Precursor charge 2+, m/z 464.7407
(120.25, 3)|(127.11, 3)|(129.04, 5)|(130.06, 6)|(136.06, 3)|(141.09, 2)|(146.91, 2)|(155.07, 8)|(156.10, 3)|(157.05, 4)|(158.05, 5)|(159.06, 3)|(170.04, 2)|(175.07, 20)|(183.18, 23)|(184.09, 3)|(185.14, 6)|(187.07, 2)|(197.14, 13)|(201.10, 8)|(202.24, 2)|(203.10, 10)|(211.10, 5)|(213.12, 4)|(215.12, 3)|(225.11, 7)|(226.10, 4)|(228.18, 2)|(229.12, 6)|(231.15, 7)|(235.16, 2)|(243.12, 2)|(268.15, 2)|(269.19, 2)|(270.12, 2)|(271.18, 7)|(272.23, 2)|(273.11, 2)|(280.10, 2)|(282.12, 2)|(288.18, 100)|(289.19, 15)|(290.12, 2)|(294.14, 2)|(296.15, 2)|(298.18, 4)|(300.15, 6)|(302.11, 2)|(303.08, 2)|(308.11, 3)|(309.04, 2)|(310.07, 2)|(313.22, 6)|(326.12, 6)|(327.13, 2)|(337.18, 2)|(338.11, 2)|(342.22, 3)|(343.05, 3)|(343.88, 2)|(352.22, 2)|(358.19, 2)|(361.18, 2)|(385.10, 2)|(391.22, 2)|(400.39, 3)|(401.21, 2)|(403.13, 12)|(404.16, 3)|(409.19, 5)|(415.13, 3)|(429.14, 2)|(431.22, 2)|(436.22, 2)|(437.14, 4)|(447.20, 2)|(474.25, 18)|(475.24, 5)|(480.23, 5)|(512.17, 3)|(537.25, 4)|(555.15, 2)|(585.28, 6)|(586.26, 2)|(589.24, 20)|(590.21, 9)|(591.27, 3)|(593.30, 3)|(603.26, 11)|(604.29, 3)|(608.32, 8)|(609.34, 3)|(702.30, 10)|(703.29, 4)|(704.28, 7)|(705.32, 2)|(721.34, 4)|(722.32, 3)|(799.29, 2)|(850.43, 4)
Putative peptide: [-17.0265]-QLTEADLR
ID confidence: confident
PTMs: ammonia loss on the N-terminus; Chemical formula: C39H65N11O15; Precursor error: +0.7 ppm; Share of listed intensity explained: 44%; Cleavages seen: 6 of 7; Organism: Rattus norvegicus; Neutral mass: 927.467 Da; Residues whose order the peaks leave open: Q1-L2
Explained peaks:
y1-H2O: 157.05
y1-NH3: 158.05
y1: 175.07
a2: 197.14
b2: 225.11
y2-NH3: 271.18
y2: 288.18
a3: 298.18
b3-H2O: 308.11
b3: 326.12
y3: 403.13
y3 13C: 404.16
b4-H2O: 437.14
y4: 474.25
y4 13C: 475.24
y5-H2O: 585.28
y5: 603.26
y5 13C: 604.29
y6: 704.28
y6 13C: 705.32

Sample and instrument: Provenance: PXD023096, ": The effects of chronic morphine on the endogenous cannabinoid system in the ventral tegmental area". The sample originates from Rattus norvegicus. Conditions of this sample: strain: Sprague Dawley; material: ventral tegmental area tissue; extract: RIPA lysate, SDS-PAGE in-gel trypsin digest. These spectra were measured on Orbitrap Fusion Lumos. The fragment scans are low resolution (about ±0.5 m/z).